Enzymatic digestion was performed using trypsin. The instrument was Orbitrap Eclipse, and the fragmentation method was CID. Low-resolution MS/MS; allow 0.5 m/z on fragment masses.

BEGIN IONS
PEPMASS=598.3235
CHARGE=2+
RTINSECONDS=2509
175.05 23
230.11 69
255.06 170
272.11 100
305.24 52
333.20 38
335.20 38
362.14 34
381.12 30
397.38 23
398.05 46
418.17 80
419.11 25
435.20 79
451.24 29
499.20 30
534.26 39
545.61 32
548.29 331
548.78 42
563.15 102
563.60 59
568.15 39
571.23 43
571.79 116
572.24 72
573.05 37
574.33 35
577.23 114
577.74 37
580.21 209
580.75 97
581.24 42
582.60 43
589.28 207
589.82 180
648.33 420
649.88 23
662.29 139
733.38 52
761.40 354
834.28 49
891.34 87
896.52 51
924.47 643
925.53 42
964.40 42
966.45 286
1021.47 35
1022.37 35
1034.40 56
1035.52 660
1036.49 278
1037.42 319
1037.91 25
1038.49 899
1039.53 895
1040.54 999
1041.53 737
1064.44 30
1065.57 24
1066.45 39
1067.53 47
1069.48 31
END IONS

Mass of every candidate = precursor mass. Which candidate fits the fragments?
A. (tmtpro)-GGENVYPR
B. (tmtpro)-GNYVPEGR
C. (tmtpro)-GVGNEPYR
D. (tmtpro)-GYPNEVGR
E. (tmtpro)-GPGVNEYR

Result: A, (tmtpro)-GGENVYPR.

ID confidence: very strong
Peaks accounted for:
  175.05 y1
  255.06 y2-NH3
  272.11 y2
  362.14 b1
  418.17 y3-NH3 or y7 2+
  435.20 y3
  534.26 y4
  548.29 b3
  589.28 parent-H2O 2+
  648.33 y5
  662.29 b4
  733.38 a5
  761.40 b5
  924.47 b6
  925.53 b6 isotope
  1021.47 b7